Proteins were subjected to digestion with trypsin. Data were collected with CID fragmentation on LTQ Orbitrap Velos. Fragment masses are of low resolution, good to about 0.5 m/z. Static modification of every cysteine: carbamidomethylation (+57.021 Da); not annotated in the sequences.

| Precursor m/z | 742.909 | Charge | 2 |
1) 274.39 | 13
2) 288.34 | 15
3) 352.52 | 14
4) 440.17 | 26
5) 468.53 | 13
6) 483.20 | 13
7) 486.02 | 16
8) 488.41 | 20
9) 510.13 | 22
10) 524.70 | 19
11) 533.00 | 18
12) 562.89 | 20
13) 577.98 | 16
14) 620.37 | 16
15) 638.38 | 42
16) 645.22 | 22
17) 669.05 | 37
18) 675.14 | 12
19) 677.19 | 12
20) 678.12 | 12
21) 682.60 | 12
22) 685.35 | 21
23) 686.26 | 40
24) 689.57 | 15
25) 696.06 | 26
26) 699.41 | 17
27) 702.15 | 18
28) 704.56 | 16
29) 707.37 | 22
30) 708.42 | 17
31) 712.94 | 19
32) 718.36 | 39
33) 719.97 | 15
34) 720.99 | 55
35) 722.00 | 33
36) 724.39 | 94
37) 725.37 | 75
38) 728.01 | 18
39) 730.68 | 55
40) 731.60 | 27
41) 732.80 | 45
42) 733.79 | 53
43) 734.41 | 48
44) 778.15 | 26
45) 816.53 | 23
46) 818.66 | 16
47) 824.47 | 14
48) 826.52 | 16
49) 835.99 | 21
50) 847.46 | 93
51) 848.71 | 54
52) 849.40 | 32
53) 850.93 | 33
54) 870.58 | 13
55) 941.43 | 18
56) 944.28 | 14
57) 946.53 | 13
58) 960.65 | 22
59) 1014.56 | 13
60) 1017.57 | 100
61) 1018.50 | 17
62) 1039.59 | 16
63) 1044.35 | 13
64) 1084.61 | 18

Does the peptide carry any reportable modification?
Negative.

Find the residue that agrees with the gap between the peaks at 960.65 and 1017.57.
It works out to 56.92, which fits glycine (G) (residue mass 57.02).

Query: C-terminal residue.
Arginine, i.e. R.

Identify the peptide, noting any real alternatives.
PVTGLGLPDFEALR
Confidence: 0.99

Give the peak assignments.
- y2, 288.34
- y4, 488.41
- b7-H2O, 620.37
- b7, 638.38
- prec-H2O++, 733.79
- y7, 847.46
- y8, 960.65
- y9, 1017.57
- y9 M+1, 1018.50